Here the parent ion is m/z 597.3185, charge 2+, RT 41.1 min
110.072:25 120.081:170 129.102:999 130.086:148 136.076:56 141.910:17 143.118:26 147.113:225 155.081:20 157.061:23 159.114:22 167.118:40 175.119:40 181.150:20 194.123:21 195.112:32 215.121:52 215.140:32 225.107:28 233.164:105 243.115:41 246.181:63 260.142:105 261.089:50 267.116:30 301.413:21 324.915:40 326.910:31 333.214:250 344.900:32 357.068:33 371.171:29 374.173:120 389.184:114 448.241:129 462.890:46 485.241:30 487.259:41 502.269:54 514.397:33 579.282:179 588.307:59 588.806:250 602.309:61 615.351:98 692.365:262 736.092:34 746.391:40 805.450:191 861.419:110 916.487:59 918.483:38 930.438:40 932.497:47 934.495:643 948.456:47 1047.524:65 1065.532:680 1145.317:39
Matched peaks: 129.102 [y1-H2O], 130.086 [y1-NH3], 147.113 [y1], 243.115 [b2-NH3], 246.181 [y2], 260.142 [b2], 261.089 [int. ME], 333.214 [y3], 371.171 [b3-H2O], 374.173 [int. MEL], 389.184 [b3], 448.241 [y4], 485.241 [b4-NH3], 487.259 [int. MELL], 502.269 [b4], 579.282 [y5], 588.307 [precursor-H2O++], 588.806 [precursor-NH3++], 615.351 [b5], 692.365 [y6], 746.391 [b6], 805.450 [y7], 861.419 [b7], 916.487 [y8-H2O], 930.438 [b8-H2O], 934.495 [y8], 948.456 [b8], 1047.524 [b9], 1065.532 [y9]
Interpretation: KMELLMN(+0.98)SVK
Match confidence: 0.99
PTMs: deamidation on N7
Theoretical neutral mass: 1192.6196 Da
Mass error: +2.4 ppm
Explained intensity: 81%
Cleavages seen: 9 of 9
Source protein: tRNA-uridine aminocarboxypropyltransferase 2 (DTWD2, Q8NBA8)
Observed mass: 1192.622 Da
Residues the ladder does not order: none

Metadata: The sample was sourced from Homo sapiens. The peptides result from digestion with trypsin. The technique used to fragment the peptides was HCD.